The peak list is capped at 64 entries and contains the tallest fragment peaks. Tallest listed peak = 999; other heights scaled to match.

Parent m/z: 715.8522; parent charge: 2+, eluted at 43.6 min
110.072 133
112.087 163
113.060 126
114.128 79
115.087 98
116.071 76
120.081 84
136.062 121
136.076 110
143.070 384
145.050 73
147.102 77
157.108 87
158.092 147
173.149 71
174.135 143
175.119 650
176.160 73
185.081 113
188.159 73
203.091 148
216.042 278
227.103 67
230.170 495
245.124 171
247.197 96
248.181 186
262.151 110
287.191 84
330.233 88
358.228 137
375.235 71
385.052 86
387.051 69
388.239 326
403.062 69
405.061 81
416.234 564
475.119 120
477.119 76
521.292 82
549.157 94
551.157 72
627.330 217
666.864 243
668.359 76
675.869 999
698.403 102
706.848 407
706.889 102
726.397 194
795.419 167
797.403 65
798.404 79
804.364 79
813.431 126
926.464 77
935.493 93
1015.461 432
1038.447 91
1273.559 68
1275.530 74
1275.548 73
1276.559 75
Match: unidentified
Neutral mass: 1429.690 Da

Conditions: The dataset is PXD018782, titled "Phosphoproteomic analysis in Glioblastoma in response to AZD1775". The sample was prepared from Homo sapiens. The sample: strain: patient-derived xenograft line GBM84; material: glioblastoma xenograft tumour tissue; health: glioblastoma; method: TMT10plex labelling. Proteolysis was carried out with trypsin. Fragmentation by HCD.